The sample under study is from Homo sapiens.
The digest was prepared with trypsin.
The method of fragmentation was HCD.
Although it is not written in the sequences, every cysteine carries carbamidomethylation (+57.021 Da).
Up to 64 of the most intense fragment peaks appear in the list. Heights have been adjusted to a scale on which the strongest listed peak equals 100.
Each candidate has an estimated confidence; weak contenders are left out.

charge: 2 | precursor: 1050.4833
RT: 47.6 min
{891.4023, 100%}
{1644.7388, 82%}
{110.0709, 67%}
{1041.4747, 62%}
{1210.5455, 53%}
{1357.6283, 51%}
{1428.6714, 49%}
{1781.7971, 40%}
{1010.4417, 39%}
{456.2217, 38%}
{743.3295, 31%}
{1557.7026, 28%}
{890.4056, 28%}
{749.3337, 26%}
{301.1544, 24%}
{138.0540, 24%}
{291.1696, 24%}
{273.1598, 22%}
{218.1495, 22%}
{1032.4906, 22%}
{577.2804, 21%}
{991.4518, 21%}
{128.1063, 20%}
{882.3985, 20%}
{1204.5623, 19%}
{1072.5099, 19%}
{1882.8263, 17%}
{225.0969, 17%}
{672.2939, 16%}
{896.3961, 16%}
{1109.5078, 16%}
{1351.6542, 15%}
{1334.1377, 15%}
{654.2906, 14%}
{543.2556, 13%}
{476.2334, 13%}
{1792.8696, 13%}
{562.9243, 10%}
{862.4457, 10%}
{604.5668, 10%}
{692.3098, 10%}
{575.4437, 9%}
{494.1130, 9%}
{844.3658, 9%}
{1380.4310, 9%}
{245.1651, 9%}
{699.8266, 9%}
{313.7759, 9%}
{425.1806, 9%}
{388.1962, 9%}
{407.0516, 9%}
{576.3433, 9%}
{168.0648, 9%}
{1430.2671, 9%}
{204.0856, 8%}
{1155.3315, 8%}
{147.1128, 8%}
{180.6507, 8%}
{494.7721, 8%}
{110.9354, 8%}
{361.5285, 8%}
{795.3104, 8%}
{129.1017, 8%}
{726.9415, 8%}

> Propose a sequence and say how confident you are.
[Acetyl]-LYHSEAFTVNFGDTEEAK (prob. 99%)

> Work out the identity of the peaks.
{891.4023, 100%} [y16++]
{1644.7388, 82%} [y15]
{110.0709, 67%} [imm. H]
{1041.4747, 62%} [precursor-H2O++]
{1210.5455, 53%} [y11]
{1357.6283, 51%} [y12]
{1428.6714, 49%} [y13]
{1781.7971, 40%} [y16]
{1010.4417, 39%} [y9]
{456.2217, 38%} [b3]
{743.3295, 31%} [b6]
{1557.7026, 28%} [y14]
{890.4056, 28%} [b7]
{749.3337, 26%} [y7]
{301.1544, 24%} [b2-H2O]
{138.0540, 24%} [unknown]
{291.1696, 24%} [a2]
{273.1598, 22%} [unknown]
{218.1495, 22%} [y2]
{1032.4906, 22%} [unknown]
{577.2804, 21%} [y5]
{991.4518, 21%} [b8]
{128.1063, 20%} [a1]
{882.3985, 20%} [y16-H2O++]
{1204.5623, 19%} [b10]
{1072.5099, 19%} [b9-H2O]
{1882.8263, 17%} [b16]
{225.0969, 17%} [int(HS)]
{672.2939, 16%} [b5]
{896.3961, 16%} [y8]
{1109.5078, 16%} [y10]
{1351.6542, 15%} [unknown]
{1334.1377, 15%} [unknown]
{654.2906, 14%} [b5-H2O]
{543.2556, 13%} [b4]
{476.2334, 13%} [y4]
{1792.8696, 13%} [unknown]
{562.9243, 10%} [unknown]
{862.4457, 10%} [unknown]
{604.5668, 10%} [unknown]
{692.3098, 10%} [y6]
{575.4437, 9%} [unknown]
{494.1130, 9%} [unknown]
{844.3658, 9%} [unknown]
{1380.4310, 9%} [unknown]
{245.1651, 9%} [unknown]
{699.8266, 9%} [unknown]
{313.7759, 9%} [unknown]
{425.1806, 9%} [int(HSEA)]
{388.1962, 9%} [unknown]
{407.0516, 9%} [unknown]
{576.3433, 9%} [unknown]
{168.0648, 9%} [unknown]
{1430.2671, 9%} [unknown]
{204.0856, 8%} [unknown]
{1155.3315, 8%} [unknown]
{147.1128, 8%} [y1]
{180.6507, 8%} [unknown]
{494.7721, 8%} [unknown]
{110.9354, 8%} [unknown]
{361.5285, 8%} [unknown]
{795.3104, 8%} [unknown]
{129.1017, 8%} [y1-H2O]
{726.9415, 8%} [unknown]

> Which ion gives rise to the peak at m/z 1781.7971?
m/z 1781.7971 is identified as y16, representing the last 16 residues (HSEAFTVNFGDTEEAK), charge 1+.